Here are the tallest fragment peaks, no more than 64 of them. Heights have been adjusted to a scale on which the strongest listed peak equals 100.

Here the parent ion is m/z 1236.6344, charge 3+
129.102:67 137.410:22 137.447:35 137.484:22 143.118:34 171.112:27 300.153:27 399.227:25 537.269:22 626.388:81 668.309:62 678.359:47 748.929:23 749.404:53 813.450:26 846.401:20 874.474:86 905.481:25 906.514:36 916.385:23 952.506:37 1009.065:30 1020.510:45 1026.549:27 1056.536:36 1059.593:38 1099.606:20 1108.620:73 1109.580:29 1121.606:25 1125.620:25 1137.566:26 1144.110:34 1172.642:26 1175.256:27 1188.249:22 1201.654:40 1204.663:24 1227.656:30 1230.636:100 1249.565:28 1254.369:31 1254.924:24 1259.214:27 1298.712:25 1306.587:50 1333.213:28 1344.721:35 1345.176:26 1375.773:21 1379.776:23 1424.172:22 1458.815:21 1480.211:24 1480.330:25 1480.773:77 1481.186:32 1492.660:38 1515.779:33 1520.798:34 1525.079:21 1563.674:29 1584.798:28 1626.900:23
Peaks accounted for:
ion	m/z
y5	537.269
y6 +M	668.309
y11	1249.565
y12 +G	1306.587
y13 +W	1492.660
y14 +A	1563.674
y15 2+ +K	846.401
y28 2+	1515.779
y32 3+	1137.566
y33 3+ +I	1175.256
b7	678.359
b8 +A	749.404
b10 +GV	905.481
b11 +D	1020.510
b19 2+	952.506
b20 2+ +L	1009.065
b22 2+ +KA	1108.620
b23 2+ +W	1201.654
b25 2+ +GH	1298.712
b29 2+	1520.798
y1-H2O	129.102
b22-H2O 2+	1099.606
prec-H2O 3+	1230.636
Interpretation: IAIGADHAGVDLKETVAELLKAWGHEVTDMGTMTK - good, 90%
Mods: none; Bonds covered: 15 of 34; Source protein: Serine hydroxymethyltransferase (glyA, B2UM06); Taxon: Akkermansia muciniphila; Measured neutral mass: 3706.881 Da

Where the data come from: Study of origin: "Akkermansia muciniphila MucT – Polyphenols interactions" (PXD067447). Sample species: Akkermansia muciniphila ATCC BAA-835. The peptides come from proteins digested with trypsin. Instrument used: Orbitrap Exploris 480. Fragmentation used: HCD.